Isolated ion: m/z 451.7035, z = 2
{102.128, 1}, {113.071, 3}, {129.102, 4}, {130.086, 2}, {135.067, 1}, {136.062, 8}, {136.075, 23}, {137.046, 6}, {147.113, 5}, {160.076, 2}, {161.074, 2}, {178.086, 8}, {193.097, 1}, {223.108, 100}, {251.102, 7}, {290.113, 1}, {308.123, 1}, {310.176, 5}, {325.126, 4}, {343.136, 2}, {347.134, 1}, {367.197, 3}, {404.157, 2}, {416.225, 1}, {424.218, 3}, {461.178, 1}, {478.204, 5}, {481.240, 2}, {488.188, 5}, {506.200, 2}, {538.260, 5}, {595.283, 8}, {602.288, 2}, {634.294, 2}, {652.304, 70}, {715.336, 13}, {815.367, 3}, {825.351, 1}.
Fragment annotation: 129.10 y1-H2O | 130.09 y1-NH3 | 136.08 Y immonium | 147.11 y1 | 223.11 a2 | 251.10 b2 | 290.11 b3-H2O | 308.12 b3 | 310.18 y2 | 347.13 b4-H2O | 367.20 y3 | 404.16 b5-H2O | 424.22 y4 | 461.18 b6-H2O | 481.24 y5 | 538.26 y6 | 595.28 y7 | 652.30 y8 | 815.37 y9
Best match: SYGGGGGGYK
Conf.: almost certain
Elemental formula: C39H55N11O14 | Mass error: -0.6 ppm | Bonds covered: 9 of 9 | Source protein: Cold-inducible RNA-binding protein A (cirbpa, Q566W6) | Residues: 136-145 | Observed mass: 901.392 Da | Order not fixed by the main ion series: none

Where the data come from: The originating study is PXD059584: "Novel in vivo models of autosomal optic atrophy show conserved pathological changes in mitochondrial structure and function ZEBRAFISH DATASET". The material is from Danio rerio. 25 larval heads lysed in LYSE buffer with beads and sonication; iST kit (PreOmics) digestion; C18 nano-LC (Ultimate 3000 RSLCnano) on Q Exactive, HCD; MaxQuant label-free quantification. The protease here was trypsin. The data come from Q Exactive. Peaks come from MaxQuant's processed lists, in which most multiply charged fragments are given as 1+.